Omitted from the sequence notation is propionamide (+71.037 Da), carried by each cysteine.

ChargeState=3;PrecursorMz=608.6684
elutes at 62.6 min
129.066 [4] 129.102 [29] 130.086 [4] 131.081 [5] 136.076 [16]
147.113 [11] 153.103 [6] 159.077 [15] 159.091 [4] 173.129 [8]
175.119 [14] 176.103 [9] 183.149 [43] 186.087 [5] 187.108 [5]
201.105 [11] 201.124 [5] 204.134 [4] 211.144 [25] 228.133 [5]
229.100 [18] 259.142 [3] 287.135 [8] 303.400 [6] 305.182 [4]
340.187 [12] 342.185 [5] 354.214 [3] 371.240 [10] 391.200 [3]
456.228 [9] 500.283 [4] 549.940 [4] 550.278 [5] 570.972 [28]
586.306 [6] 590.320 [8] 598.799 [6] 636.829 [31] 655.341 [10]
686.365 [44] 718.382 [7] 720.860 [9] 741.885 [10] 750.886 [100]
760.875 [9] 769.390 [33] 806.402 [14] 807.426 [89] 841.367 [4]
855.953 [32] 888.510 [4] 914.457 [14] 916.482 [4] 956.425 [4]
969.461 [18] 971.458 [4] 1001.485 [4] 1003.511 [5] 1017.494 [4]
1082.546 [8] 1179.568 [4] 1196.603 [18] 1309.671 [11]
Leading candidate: LPLEVTTRPSTEEPVR
Certainty: 99%
Alternative assignments: none found
Chemical formula: C79H134N22O27 | Calculated mass: 1822.9789 Da | Precursor error: +2.5 ppm | Bond coverage: 10 of 15 | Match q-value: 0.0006 | Protein match: ATPase MORC2 (MORC2, Q9Y6X9) | Position in protein: 593-608 | Species: Homo sapiens | Precursor neutral mass: 1822.983 Da | Residues whose order the peaks leave open: T7-R8, P9-E12, P14-V15
Marked peaks: int(VT-CO) 173.129, y1 175.119, a2 183.149, int(VT) 201.124, b2 211.144, int(PLE) 340.187, y3-NH3 354.214, y3 371.240, y4 500.283, y15+++ 570.972, y10++ 586.306, y11++ 636.829, y12++ 686.365, b13-H2O++ 718.382, y13-H2O++ 741.885, y13++ 750.886, y14++ 807.426, y15++ 855.953, y8 914.457

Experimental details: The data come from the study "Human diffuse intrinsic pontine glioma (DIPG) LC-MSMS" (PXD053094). Material from Homo sapiens was analysed. Whole-cell lysates of DIPG cells immunoprecipitated with anti-Flag affinity gel, eluates run on SDS-PAGE, Coomassie-stained bands excised, in-gel digested and analysed by LC-MS/MS on a Q Exactive HF; database search against human UniProt at 1% FDR. Experimental condition: material: anti-Flag immunoprecipitate from whole-cell lysate; extract: Flag affinity pull-down, SDS-PAGE gel bands. Protein digestion was performed with trypsin. Fragmentation: HCD; instrument: Q Exactive HF.